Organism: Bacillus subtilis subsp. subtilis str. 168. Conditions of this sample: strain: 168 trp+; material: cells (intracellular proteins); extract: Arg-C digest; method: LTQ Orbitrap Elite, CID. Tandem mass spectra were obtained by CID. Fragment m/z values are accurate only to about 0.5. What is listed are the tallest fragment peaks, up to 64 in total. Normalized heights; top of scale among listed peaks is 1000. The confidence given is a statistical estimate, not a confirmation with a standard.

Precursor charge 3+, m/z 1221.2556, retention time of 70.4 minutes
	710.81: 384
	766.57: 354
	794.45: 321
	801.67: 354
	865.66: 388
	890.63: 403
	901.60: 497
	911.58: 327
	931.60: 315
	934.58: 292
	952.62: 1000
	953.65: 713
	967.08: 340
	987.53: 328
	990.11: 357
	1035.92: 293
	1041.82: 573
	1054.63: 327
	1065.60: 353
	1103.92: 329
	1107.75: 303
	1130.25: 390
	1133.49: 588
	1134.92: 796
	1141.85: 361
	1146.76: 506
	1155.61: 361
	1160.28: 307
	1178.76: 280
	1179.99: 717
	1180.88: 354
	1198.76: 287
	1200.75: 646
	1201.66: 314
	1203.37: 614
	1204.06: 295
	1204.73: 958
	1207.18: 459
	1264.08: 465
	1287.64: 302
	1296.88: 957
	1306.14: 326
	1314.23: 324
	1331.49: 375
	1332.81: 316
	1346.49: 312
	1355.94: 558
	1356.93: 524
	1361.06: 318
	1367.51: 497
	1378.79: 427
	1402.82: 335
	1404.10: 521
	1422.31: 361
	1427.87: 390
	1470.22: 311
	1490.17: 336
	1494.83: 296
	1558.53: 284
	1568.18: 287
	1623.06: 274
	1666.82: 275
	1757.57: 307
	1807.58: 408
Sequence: VGSAEETAALAAFLASEEASYITGQQISADGGSMKSI via the M+1 peak (prob. 50%)
Precursor neutral mass: 3660.745 Da (M+1 peak)
Labelled peaks:
| m/z | ion |
|---|---|
| 794.45 | y8 |
| 865.66 | y9 |
| 934.58 | y10-H2O |
| 952.62 | y10 |
| 1065.60 | y11 |
| 1130.25 | y22++ |
| 1331.49 | y26++ |
| 1378.79 | y14 |
| 1402.82 | b15 |